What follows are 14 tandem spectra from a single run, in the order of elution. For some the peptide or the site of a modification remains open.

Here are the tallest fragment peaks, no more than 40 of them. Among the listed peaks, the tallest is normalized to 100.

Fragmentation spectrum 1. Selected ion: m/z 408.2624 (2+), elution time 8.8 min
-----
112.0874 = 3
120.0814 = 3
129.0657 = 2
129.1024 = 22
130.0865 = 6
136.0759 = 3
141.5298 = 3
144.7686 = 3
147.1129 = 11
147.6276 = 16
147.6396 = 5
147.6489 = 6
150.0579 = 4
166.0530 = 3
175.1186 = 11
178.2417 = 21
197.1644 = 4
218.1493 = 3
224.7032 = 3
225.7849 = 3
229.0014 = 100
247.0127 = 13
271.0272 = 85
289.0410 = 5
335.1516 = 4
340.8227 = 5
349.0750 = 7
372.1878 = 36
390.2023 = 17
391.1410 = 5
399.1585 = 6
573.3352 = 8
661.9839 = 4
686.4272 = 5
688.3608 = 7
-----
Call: KIGQVAAK picked at isotope +1 - 75%
Ion assignments: 129.1024 y1-H2O, 130.0865 y1-NH3, 147.1129 y1, 218.1493 y2, 573.3352 y6, 686.4272 y7

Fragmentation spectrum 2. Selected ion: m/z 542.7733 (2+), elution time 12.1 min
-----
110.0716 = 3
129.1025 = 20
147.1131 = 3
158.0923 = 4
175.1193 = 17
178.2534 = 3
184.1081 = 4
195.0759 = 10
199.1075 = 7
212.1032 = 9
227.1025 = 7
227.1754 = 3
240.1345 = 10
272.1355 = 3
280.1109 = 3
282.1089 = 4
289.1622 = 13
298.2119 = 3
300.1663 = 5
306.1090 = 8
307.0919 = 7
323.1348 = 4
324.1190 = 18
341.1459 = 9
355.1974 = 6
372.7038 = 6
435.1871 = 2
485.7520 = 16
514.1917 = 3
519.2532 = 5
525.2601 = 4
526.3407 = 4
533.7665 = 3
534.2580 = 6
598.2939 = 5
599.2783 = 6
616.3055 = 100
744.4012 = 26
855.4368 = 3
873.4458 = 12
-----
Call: NPEKPTENR - 99%
Theoretical neutral mass: 1083.5309 Da
Ion assignments: 158.0923 y1-NH3, 175.1193 y1, 184.1081 a2, 195.0759 b2-NH3, 199.1075 int PT, 212.1032 b2, 227.1025 int PE, 272.1355 y2-NH3, 289.1622 y2, 323.1348 b3-H2O, 324.1190 b3-NH3, 341.1459 b3, 355.1974 int PEK, 372.7038 y6 2+, 485.7520 y8 2+, 519.2532 y4, 533.7665 prec-H2O 2+, 534.2580 prec-NH3 2+, 598.2939 y5-H2O, 599.2783 y5-NH3, 616.3055 y5, 744.4012 y6, 855.4368 y7-H2O, 873.4458 y7

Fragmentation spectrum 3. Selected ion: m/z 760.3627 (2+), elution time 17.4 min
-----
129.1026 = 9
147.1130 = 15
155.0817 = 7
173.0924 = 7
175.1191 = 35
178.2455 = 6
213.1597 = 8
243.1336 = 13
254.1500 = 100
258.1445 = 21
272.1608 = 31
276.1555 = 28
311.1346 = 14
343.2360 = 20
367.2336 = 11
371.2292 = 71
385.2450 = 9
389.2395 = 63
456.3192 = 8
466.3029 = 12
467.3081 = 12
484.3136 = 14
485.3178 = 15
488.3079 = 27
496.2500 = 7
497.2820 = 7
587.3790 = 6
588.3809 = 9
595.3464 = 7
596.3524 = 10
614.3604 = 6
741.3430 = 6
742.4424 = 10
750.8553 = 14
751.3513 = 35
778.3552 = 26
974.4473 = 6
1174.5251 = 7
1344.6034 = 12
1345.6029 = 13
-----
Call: QAQAEGRPPMYDR picked at isotope +1 - 75%
Ion assignments: 175.1191 y1, 311.1346 b3-NH3, 496.2500 y8 2+, 750.8553 prec-H2O 2+, 751.3513 prec-NH3 2+, 778.3552 y6, 974.4473 y8-NH3, 1174.5251 y10-NH3, 1344.6034 b12, 1345.6029 b12 13C

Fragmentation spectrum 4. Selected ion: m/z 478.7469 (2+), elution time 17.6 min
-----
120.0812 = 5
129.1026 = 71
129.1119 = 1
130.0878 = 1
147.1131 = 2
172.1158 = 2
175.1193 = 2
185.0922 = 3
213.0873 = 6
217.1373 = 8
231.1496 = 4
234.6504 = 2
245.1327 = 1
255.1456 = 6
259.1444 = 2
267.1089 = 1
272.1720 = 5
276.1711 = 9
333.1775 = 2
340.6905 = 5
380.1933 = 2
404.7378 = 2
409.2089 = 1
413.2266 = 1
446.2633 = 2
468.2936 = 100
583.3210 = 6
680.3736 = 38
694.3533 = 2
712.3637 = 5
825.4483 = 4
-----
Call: MLEHLGEK - 90%
Theoretical neutral mass: 955.4797 Da
Ion assignments: 129.1026 y1-H2O, 130.0878 y1-NH3, 147.1131 y1, 217.1373 a2, 245.1327 b2, 333.1775 y3, 413.2266 y7 2+, 446.2633 y4, 583.3210 y5, 694.3533 y6-H2O, 712.3637 y6, 825.4483 y7

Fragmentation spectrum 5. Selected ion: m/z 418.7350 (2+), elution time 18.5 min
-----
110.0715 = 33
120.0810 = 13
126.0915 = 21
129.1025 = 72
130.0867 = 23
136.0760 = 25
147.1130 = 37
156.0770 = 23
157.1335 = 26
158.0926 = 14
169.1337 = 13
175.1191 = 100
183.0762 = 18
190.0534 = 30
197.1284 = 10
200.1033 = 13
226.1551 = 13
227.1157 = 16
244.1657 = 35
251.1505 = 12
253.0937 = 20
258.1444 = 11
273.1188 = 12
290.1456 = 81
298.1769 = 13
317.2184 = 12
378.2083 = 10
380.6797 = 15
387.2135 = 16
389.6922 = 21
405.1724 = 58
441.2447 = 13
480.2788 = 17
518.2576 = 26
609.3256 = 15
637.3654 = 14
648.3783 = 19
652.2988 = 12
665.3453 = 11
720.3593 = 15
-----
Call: AQPVTLAH - 65%
Ion assignments: 110.0715 H immonium, 156.0770 y1, 183.0762 b2-NH3, 200.1033 b2, 227.1157 y2, 378.2083 b4-H2O, 441.2447 y4, 637.3654 y6

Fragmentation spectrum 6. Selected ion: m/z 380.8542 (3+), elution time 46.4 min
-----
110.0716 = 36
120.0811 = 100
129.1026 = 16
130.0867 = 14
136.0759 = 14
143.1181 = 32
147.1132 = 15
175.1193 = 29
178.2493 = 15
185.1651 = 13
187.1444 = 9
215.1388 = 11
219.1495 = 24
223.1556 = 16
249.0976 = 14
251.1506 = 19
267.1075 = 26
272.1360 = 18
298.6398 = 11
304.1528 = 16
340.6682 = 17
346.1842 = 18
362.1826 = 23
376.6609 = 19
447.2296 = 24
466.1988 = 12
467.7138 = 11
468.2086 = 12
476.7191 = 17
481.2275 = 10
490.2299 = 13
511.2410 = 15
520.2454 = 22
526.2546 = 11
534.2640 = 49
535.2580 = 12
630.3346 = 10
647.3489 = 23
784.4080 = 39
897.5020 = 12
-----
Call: AVETVVDEIK with a calcium ion in place of two protons (+37.947 Da); the site is not settled - 30%
Ion assignments: 129.1026 y1-H2O, 130.0867 y1-NH3, 143.1181 a2, 147.1132 y1, 476.7191 y8-H2O 2+, 526.2546 y9-H2O 2+, 535.2580 y9 2+

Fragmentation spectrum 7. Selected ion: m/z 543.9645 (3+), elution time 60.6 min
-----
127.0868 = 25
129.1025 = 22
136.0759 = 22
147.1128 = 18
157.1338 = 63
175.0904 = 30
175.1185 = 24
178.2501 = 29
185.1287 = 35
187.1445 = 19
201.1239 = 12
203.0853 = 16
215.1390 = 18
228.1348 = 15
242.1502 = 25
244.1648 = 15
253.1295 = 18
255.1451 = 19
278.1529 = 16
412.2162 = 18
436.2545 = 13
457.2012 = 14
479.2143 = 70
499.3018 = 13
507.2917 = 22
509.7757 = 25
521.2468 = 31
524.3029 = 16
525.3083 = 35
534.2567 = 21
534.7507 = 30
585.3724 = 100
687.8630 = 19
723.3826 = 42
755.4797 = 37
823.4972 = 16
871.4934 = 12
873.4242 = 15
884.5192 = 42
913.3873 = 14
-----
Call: ALAANAGTHFSVLVMK - 75%
Ion assignments: 129.1025 y1-H2O, 147.1128 y1, 157.1338 a2, 185.1287 b2, 278.1529 y2, 687.8630 y13 2+, 723.3826 y14 2+

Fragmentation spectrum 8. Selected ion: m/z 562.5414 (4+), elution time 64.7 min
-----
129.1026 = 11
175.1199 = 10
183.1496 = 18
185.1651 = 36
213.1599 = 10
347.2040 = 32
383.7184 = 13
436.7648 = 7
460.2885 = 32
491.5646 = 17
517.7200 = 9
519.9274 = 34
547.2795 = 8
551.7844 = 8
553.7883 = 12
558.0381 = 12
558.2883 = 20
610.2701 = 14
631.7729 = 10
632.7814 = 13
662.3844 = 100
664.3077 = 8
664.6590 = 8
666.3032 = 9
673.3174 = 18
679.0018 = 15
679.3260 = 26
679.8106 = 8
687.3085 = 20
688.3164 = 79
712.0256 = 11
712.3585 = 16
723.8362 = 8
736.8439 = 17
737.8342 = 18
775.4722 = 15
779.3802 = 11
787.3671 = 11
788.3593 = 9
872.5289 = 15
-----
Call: IVEGTQSMTVYKPITTLATR with a potassium ion in place of a proton (+37.956 Da) (unlocalised) - 40%
Ion assignments: 175.1199 y1, 185.1651 a2, 213.1599 b2, 347.2040 y3, 436.7648 y8 2+, 460.2885 y4, 558.0381 prec-H2O 4+, 558.2883 prec-NH3 4+, 662.3844 y6, 679.0018 y18 3+, 679.8106 b12-NH3 2+, 688.3164 b12 2+, 712.0256 y19 3+, 712.3585 y19 3+ 13C, 736.8439 b13 2+, 775.4722 y7, 872.5289 y8

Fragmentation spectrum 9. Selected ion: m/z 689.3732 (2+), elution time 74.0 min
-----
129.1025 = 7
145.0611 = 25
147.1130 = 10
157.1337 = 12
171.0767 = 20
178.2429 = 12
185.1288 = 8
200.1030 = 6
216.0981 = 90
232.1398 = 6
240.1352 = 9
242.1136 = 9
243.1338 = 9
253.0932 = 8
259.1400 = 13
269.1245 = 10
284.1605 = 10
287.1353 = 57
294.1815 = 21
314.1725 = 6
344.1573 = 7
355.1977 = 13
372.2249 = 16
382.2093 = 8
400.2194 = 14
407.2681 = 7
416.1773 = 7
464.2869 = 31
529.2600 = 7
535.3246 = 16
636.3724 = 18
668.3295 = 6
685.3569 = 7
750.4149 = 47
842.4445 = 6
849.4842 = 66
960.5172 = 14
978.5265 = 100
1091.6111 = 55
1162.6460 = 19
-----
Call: SGAALEVNTAGLFK - 99%
Theoretical neutral mass: 1376.7300 Da
Ion assignments: 129.1025 y1-H2O, 145.0611 b2, 147.1130 y1, 157.1337 int AL-CO, 185.1288 int AL, 200.1030 int GAA, 216.0981 b3, 243.1338 int LE, 259.1400 a4, 269.1245 b4-H2O, 287.1353 b4, 294.1815 y2, 314.1725 int ALE, 344.1573 int NTAG, 372.2249 a5, 382.2093 b5-H2O, 400.2194 b5, 407.2681 y3, 464.2869 y4, 529.2600 b6, 535.3246 y5, 636.3724 y6, 750.4149 y7, 849.4842 y8, 960.5172 y9-H2O, 978.5265 y9, 1091.6111 y10, 1162.6460 y11

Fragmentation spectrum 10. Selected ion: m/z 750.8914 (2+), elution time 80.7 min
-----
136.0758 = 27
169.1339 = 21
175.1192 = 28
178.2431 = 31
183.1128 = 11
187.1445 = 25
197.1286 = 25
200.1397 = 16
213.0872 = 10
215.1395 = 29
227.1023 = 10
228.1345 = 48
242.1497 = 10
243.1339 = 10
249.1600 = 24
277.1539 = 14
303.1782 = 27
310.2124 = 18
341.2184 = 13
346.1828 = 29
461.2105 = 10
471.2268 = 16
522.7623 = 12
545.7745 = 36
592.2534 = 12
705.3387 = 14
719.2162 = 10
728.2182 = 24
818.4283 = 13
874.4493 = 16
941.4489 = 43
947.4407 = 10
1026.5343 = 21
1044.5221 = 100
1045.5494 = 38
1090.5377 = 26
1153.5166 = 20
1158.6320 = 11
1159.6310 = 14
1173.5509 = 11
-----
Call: ITLEPEIIMN[Deamidated]GNR - 98%
Theoretical neutral mass: 1499.7654 Da
Ion assignments: 175.1192 y1, 187.1445 a2, 197.1286 b2-H2O, 215.1395 b2, 310.2124 b3-H2O, 346.1828 y3, 461.2105 y4, 522.7623 y9 2+, 592.2534 y5, 705.3387 y6, 818.4283 y7, 1044.5221 y9, 1173.5509 y10

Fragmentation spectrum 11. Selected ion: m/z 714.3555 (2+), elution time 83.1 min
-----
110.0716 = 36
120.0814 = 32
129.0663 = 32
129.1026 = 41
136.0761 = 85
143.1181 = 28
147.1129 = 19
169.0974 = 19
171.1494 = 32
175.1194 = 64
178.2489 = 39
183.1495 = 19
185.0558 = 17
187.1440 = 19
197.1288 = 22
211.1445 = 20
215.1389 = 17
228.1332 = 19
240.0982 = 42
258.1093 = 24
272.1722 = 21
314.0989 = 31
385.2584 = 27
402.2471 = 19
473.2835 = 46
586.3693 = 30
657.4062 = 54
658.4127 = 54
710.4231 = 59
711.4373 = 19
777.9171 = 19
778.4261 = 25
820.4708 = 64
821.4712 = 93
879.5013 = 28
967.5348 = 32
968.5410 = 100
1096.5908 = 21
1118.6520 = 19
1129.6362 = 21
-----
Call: DSEQFYAIAGGLR picked at isotope +1 - 98%
Theoretical neutral mass: 1425.6888 Da
Ion assignments: 120.0814 F immonium, 136.0761 Y immonium, 175.1194 y1, 185.0558 b2-H2O, 228.1332 int GGL, 314.0989 b3-H2O, 402.2471 y4, 473.2835 y5, 586.3693 y6, 657.4062 y7, 658.4127 y7 13C, 820.4708 y8, 821.4712 y8 13C, 967.5348 y9, 968.5410 y9 13C

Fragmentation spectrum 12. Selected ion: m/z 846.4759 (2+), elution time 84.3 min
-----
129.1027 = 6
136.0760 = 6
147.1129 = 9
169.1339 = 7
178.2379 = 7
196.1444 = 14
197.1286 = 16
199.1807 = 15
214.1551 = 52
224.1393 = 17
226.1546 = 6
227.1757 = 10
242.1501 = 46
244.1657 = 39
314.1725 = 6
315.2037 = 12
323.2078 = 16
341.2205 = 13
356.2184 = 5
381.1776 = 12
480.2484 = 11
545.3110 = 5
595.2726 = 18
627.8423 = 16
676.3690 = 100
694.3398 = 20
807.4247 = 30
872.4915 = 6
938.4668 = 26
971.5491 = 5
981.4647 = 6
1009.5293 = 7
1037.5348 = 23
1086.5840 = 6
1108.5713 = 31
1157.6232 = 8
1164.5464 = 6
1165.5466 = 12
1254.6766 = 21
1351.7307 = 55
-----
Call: QIVPPADVDVIMVAPK - 99%
Theoretical neutral mass: 1690.9328 Da
Ion assignments: 129.1027 y1-H2O, 147.1129 y1, 169.1339 int VP-CO, 197.1286 int VP, 214.1551 a2, 224.1393 b2-H2O, 226.1546 y2-H2O, 242.1501 b2, 244.1657 y2, 314.1725 int VDV, 315.2037 y3, 323.2078 b3-H2O, 341.2205 b3, 381.1776 int PPAD, 480.2484 int PPADV, 545.3110 y5, 595.2726 int PPADVD, 627.8423 y12 2+, 676.3690 y13 2+, 872.4915 y8, 1086.5840 y10, 1157.6232 y11, 1254.6766 y12, 1351.7307 y13

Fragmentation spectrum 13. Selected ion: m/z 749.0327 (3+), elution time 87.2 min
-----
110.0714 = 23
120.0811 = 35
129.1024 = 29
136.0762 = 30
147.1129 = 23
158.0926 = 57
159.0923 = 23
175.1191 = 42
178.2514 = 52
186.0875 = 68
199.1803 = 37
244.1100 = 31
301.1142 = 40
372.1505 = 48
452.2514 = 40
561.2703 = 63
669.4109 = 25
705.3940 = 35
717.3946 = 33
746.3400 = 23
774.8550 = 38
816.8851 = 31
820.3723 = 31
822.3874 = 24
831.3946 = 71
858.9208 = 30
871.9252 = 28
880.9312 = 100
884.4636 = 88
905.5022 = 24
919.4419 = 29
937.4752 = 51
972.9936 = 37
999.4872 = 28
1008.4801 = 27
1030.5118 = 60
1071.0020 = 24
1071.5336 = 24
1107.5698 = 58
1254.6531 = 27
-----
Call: unassigned

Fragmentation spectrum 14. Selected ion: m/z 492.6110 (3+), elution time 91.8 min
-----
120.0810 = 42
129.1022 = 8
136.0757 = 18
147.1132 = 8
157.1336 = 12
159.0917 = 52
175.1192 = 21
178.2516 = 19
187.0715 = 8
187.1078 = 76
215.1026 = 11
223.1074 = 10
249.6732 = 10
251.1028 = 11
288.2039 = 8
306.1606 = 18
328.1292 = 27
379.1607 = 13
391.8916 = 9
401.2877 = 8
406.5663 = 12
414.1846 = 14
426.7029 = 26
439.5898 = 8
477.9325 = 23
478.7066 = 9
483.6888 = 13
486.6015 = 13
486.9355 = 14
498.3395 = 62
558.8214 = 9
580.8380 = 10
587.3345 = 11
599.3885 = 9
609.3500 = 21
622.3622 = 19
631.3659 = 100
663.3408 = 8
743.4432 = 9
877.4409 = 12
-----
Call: not identified

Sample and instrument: The sample analysed here came from Moorella thermoacetica ATCC 39073. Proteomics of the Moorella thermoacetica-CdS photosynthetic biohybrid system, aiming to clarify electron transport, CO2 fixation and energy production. For digestion, trypsin was used. Setup: Orbitrap Fusion Lumos, HCD.